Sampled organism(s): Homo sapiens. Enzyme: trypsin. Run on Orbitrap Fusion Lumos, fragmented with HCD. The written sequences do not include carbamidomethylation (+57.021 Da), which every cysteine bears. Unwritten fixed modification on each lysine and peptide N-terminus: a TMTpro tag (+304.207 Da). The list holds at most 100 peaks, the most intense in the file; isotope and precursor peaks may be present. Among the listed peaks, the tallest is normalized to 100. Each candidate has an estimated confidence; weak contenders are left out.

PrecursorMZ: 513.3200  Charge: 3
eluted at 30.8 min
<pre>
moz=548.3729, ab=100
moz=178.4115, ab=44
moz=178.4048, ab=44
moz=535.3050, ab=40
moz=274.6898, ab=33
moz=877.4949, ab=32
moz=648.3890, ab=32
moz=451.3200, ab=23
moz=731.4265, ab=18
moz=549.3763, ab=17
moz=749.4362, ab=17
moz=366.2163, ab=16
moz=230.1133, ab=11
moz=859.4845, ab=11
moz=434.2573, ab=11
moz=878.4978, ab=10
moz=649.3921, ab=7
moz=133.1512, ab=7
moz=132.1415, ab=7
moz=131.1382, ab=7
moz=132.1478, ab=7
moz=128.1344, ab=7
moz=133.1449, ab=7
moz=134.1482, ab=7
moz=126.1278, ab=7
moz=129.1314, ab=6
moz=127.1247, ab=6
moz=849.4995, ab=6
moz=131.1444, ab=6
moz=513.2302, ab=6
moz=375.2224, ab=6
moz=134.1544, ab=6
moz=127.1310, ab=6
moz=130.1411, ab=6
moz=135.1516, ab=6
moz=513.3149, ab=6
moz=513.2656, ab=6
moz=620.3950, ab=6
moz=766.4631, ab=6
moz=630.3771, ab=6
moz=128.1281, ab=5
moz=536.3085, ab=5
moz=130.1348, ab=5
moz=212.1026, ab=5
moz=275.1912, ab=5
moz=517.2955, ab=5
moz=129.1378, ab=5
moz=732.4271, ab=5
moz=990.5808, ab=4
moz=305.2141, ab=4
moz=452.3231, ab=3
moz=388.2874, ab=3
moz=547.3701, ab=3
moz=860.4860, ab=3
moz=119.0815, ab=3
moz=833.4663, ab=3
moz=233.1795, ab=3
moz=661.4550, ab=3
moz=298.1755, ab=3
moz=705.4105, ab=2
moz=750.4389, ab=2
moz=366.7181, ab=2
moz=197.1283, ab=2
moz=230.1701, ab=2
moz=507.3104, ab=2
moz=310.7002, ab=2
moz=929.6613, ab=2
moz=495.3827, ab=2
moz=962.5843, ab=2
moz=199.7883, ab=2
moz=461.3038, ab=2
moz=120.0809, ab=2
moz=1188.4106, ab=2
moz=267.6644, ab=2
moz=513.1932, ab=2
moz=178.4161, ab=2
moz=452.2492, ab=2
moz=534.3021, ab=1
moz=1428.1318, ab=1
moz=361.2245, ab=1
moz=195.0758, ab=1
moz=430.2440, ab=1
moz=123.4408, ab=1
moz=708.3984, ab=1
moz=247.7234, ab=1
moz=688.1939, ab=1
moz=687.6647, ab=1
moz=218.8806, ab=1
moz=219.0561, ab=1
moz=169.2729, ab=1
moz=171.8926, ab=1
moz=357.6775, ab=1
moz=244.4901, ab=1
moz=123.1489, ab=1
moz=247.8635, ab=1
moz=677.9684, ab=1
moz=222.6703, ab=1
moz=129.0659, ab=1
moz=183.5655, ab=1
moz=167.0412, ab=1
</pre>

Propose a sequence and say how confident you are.
ETITQIPK 0.99

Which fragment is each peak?
126.1278 reporter ion, 127.1247 reporter ion, 127.1310 reporter ion, 128.1281 reporter ion, 128.1344 reporter ion, 129.1314 reporter ion, 129.1378 reporter ion, 130.1348 reporter ion, 130.1411 reporter ion, 131.1382 reporter ion, 131.1444 reporter ion, 132.1415 reporter ion, 132.1478 reporter ion, 133.1449 reporter ion, 133.1512 reporter ion, 134.1482 reporter ion, 134.1544 reporter ion, 135.1516 reporter ion, 212.1026 internal-TQ-H2O, 230.1133 internal-TQ, 274.6898 y2++, 275.1912 y2++ isotope, 305.2141 whole tag, 434.2573 b1, 451.3200 y1, 452.3231 y1 isotope, 517.2955 b2-H2O, 535.3050 b2, 536.3085 b2 isotope, 548.3729 y2, 549.3763 y2 isotope, 620.3950 a3, 630.3771 b3-H2O, 648.3890 b3, 649.3921 b3 isotope, 661.4550 y3, 731.4265 b4-H2O, 732.4271 b4-H2O isotope, 749.4362 b4, 750.4389 b4 isotope, 849.4995 a5, 859.4845 b5-H2O, 860.4860 b5-H2O isotope, 877.4949 b5, 878.4978 b5 isotope, 962.5843 a6, 990.5808 b6

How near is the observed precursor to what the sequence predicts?
The error is +0.6 ppm relative to the theoretical m/z of 513.3197.

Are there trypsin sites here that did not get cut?
There are none.

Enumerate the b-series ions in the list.
b1, b2, b3, b4, b5 and b6.